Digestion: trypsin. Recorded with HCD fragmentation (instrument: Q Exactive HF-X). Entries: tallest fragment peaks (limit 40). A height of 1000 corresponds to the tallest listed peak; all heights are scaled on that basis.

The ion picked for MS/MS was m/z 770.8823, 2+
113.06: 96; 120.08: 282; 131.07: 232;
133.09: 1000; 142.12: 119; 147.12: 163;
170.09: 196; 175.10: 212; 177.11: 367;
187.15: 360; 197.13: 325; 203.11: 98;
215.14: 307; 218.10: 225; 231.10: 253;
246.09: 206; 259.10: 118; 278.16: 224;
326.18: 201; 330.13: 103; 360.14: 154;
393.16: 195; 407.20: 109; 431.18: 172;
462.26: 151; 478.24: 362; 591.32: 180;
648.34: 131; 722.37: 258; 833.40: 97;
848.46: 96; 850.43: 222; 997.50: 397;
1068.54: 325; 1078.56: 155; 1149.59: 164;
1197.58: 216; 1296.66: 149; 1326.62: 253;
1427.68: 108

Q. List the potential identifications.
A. {"ITEEAFQMIAEMK": "confident, 99%"}

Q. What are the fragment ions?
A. 120.08 is imm. F; 147.12 is y1; 187.15 is a2; 197.13 is b2-H2O; 203.11 is int(TE-CO); 215.14 is b2; 231.10 is int(TE); 259.10 is int(EE); 278.16 is y2; 326.18 is b3-H2O; 330.13 is int(EEA); 360.14 is int(TEE); 407.20 is y3; 431.18 is int(TEEA); 478.24 is y4; 591.32 is y5; 722.37 is y6; 833.40 is y7-NH3; 850.43 is y7; 997.50 is y8; 1068.54 is y9; 1197.58 is y10; 1326.62 is y11; 1427.68 is y12

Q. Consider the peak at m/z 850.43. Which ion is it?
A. You are looking at y7 at m/z 850.43, which corresponds to the last 7 residues (QMIAEMK), charge 1+.

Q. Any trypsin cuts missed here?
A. There are none.

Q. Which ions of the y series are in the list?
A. y1, y2, y3, y4, y5, y6, y7, y8, y9, y10, y11 and y12.